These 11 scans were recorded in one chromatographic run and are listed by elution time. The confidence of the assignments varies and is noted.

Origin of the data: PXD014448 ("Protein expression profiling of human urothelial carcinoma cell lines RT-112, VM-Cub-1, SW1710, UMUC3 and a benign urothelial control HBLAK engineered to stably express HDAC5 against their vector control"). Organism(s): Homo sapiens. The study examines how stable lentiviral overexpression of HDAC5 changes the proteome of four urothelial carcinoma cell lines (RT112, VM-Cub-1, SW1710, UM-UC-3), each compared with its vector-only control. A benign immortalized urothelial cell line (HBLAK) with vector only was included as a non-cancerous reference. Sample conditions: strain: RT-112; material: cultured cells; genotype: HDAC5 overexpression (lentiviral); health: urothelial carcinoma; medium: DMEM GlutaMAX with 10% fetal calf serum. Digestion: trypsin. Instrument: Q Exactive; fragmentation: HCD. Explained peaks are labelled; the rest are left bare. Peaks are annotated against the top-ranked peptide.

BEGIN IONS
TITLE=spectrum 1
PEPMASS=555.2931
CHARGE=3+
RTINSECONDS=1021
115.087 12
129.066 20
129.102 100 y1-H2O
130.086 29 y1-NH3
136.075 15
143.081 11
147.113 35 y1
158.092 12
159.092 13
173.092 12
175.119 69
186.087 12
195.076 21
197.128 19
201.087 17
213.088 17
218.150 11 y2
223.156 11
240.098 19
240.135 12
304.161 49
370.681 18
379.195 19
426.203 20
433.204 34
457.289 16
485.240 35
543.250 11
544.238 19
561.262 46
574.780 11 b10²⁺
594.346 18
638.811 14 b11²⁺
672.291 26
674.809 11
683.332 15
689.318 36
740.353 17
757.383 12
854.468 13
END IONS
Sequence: RGSNTTSH(cam)LHQAVAK
ID confidence: 15%
Runners-up: RGSNTTSHLH(cam)QAVAK, 10%; (cam)-RGSNTTSHLHQAVAK, 5%; something else, 70%
Too few site-determining ions to place the modification firmly.
Neutral mass: 1662.857 Da

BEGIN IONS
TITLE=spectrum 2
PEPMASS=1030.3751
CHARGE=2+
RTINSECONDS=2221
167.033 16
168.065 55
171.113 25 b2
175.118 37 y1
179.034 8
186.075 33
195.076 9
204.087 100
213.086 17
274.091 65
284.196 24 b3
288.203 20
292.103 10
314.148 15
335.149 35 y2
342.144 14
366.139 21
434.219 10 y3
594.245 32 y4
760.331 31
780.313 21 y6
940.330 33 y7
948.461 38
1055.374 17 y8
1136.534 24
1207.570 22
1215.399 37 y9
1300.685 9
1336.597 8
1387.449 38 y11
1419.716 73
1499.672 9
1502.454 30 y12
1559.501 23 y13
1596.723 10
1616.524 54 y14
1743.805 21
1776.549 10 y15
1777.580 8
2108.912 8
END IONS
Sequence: GLLC(cam)GGN(deam)GDC(cam)DC(cam)GEC(cam)VC(cam)R
ID confidence: 99%
Monoisotopic mass: 2058.7322 Da
Intensity explained: 40%
Bonds covered: 14 of 17
Neutral mass: 2058.736 Da

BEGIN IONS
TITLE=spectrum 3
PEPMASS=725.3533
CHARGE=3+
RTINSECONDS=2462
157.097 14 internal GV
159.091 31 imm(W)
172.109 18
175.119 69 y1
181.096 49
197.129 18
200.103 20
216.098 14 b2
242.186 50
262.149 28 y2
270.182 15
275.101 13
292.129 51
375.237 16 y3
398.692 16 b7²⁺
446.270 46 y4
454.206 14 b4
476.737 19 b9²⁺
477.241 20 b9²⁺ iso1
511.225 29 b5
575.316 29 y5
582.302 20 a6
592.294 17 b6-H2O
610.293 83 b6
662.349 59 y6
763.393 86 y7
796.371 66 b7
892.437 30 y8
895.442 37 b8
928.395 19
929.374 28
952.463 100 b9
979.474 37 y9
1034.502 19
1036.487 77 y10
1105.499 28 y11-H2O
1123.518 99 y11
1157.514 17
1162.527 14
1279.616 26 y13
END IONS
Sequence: (cam)-GTHTGVWVGVSGSETSEALSR
ID confidence: 70%
Runners-up: something else, 30%
Neutral mass: 2173.038 Da

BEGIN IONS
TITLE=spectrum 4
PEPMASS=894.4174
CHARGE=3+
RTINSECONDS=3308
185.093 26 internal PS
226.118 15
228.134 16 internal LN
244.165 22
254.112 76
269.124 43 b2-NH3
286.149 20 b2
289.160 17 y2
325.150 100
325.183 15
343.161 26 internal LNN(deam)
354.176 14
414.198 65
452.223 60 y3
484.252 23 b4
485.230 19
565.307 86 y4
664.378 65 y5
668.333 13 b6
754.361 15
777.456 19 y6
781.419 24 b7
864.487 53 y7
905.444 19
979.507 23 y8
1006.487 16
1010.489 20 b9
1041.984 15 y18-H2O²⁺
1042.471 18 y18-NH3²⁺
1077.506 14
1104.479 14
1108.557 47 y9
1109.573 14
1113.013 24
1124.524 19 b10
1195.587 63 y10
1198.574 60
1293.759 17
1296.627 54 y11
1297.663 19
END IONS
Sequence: ERPTPSLNN(deam)NC(cam)TTSEDSLVLYNR
ID confidence: 60%
Runners-up: ERPTPSLN(deam)NNC(cam)TTSEDSLVLYNR, 30%; ERPTPSLNNN(deam)C(cam)TTSEDSLVLYNR, 5%
Too few site-determining ions to place the modification firmly.
Neutral mass: 2680.230 Da

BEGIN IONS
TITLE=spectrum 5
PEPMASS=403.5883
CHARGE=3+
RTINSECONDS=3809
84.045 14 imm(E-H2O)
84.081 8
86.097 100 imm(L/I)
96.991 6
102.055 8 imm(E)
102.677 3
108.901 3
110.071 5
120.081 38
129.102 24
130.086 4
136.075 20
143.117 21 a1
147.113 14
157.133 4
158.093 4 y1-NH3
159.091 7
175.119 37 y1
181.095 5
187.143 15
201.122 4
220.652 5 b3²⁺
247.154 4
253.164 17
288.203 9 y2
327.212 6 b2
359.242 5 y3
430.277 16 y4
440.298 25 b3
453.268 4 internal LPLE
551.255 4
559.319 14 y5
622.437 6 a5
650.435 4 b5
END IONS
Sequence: (cam)-LRLPLEAALR
ID confidence: 70%
Runners-up: something else, 30%
Neutral mass: 1207.743 Da

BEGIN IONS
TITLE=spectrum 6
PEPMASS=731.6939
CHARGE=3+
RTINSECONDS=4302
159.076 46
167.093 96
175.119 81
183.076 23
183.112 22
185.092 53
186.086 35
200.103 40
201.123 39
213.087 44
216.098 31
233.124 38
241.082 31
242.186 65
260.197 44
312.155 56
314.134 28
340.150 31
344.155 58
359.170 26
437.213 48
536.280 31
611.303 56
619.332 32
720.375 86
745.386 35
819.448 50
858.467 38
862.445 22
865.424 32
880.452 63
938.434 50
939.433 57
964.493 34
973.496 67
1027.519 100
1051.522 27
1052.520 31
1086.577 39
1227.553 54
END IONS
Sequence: no confident match
Neutral mass: 2192.060 Da

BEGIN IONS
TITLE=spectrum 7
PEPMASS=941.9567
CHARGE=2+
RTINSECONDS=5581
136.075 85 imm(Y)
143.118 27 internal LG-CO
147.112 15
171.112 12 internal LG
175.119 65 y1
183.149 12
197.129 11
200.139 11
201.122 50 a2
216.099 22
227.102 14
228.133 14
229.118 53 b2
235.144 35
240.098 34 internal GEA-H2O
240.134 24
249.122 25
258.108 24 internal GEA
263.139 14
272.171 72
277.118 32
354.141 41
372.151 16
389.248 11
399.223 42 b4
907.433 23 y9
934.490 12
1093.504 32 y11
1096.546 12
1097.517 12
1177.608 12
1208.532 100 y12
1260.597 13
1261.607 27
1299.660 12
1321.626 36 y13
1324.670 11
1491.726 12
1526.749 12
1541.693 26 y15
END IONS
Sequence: DLLGYLN(deam)GEASTSASIDR
ID confidence: 90%
Monoisotopic mass: 1881.8956 Da
Intensity explained: 55%
Bonds covered: 8 of 17
Neutral mass: 1881.899 Da

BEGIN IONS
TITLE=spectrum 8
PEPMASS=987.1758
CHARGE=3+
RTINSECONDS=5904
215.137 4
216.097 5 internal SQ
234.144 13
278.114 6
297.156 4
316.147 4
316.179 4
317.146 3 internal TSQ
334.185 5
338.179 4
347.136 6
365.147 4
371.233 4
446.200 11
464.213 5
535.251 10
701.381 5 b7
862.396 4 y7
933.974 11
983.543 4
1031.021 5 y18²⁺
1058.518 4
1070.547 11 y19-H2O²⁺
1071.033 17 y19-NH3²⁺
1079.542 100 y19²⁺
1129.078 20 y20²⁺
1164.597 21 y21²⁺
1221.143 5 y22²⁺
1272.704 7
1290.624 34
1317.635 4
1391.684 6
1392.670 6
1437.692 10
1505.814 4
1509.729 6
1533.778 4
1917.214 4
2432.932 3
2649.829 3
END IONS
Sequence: VTTSQLAVPPTTC(cam)TVLLLAESEGERER via the M+2 peak
ID confidence: 55%
Runners-up: VTTSQ(deam)LAVPPTTC(cam)TVLLLAESEGERER via the M+1 peak, 5%; something else, 40%
Deamidation and a 13C precursor both add about 1 Da.
Neutral mass: 2958.506 Da (M+2 peak)

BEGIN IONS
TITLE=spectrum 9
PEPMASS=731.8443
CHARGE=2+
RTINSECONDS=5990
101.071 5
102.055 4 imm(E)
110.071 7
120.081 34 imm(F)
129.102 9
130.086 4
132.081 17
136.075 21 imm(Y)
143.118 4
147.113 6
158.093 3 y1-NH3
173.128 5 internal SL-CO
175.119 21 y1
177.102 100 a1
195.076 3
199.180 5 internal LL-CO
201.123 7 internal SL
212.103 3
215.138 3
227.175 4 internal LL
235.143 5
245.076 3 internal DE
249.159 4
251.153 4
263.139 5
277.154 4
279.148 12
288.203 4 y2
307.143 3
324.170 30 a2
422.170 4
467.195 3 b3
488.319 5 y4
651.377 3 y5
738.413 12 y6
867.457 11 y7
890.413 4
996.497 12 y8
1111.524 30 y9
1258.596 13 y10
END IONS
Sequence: (cam)-FFDEESYSLLR
ID confidence: 85%
Runners-up: something else, 15%
Monoisotopic mass: 1461.6776 Da
Intensity explained: 76%
Bonds covered: 9 of 10
Neutral mass: 1461.674 Da

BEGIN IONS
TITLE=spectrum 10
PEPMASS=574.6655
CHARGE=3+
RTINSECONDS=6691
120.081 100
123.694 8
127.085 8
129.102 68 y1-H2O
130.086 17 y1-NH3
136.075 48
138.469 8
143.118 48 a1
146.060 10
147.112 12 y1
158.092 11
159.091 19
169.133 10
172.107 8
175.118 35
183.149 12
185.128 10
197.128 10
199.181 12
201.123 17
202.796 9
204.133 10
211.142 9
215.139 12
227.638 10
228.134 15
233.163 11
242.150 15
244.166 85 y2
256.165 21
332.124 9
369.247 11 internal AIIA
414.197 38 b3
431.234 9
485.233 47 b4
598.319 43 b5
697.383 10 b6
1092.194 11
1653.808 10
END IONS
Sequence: (cam)-INEAIVAVQAIIADPK
ID confidence: 40%
Runners-up: something else, 60%
Neutral mass: 1720.975 Da

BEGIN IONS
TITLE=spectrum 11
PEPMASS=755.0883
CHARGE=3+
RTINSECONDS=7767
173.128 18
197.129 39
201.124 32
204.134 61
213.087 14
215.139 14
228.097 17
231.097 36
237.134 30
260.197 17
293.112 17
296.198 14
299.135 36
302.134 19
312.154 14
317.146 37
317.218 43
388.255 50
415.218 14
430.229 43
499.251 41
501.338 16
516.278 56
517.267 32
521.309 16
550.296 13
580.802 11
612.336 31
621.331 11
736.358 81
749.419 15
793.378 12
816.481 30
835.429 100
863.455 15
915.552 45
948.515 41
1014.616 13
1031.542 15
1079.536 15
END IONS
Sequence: no peptide assigned
Neutral mass: 2262.243 Da